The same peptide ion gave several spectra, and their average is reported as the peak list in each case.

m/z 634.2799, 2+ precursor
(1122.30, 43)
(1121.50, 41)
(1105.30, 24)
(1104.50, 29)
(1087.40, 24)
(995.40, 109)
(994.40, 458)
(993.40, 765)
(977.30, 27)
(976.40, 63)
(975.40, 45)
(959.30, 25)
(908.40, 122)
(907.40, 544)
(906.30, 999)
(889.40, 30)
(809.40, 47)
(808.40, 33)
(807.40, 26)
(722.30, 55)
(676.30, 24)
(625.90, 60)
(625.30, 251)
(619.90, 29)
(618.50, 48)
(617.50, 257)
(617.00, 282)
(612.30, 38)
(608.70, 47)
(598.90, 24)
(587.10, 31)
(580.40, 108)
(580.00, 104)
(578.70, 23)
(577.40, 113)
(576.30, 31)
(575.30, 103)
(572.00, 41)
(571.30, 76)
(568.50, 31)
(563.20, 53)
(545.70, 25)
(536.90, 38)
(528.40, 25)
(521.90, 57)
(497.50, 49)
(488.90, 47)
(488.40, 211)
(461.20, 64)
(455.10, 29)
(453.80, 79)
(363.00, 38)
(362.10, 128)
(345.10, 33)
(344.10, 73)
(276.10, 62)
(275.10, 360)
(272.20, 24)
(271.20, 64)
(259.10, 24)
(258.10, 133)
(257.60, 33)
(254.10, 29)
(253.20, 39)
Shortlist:
  NC[Carbamidomethyl]SPSFNWQK - secure, 99%
Calculated monoisotopic mass: 1266.5452 Da
Explained intensity: 58%
Cleavages seen: 7 of 9
From protein: Isocitrate lyase (aceA, P0A9G6)
Position in protein: 317-326
Ions assigned: 258.10 = b(2)-17 or y(2)-17, 275.10 = y(2) or b(2), 344.10 = b(3)-18, 362.10 = b(3), 363.00 = b(3) iso1, 461.20 = y(3), 488.40 = y(8)-18^2, 575.30 = y(4), 576.30 = y(4) iso1, 577.40 = y(9)^2, 625.30 = parent-18^2, 676.30 = b(6)-17, 722.30 = y(5), 807.40 = b(7), 809.40 = y(6), 889.40 = y(7)-17, 906.30 = y(7), 907.40 = y(7) iso1, 993.40 = y(8) or b(8), 1121.50 = b(9)

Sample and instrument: The sample under study is from Escherichia coli. Fragmentation used: CID. Fragments were measured at unit resolution, so match them within 0.5 m/z.